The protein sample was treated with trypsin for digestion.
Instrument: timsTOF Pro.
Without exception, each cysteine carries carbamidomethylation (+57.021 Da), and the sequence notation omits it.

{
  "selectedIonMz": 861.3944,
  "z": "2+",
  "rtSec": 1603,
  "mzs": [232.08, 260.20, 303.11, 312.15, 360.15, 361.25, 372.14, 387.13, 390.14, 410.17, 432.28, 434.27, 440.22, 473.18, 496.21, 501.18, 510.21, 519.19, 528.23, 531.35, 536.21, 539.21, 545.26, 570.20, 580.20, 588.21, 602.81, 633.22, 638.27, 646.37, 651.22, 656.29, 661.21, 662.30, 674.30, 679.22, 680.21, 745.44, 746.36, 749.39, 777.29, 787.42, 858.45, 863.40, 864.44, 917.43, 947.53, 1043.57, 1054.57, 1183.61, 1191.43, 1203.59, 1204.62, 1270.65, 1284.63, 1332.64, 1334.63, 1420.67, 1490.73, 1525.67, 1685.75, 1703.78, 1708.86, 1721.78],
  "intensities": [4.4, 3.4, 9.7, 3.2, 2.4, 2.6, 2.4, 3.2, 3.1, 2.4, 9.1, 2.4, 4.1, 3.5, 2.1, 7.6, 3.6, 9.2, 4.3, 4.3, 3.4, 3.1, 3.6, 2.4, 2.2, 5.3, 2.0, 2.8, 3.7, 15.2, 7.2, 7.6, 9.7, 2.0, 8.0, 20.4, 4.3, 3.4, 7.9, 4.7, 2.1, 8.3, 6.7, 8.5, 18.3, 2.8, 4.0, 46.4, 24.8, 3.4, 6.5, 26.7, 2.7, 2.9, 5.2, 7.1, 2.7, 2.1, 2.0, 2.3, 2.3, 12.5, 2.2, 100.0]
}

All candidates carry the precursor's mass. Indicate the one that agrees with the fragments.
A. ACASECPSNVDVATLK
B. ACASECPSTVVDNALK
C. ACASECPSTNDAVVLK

Candidate A. Matched fragment ions of the b and y series: 16 for A, 10 for B and 10 for C.

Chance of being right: 99%
What each peak is:
y2	260.20
y3	361.25
y4	432.28
y5	531.35
y6	646.37
y7	745.44
y10	1043.57
y11	1203.59
y12	1332.64
y14	1490.73
b2	232.08
b3	303.11
b4	390.14
b5	519.19
b6	679.22
b11	1191.43
b4-H2O	372.14
b5-H2O	501.18
b6-H2O	661.21
precursor	1721.78
int(ECP)	387.13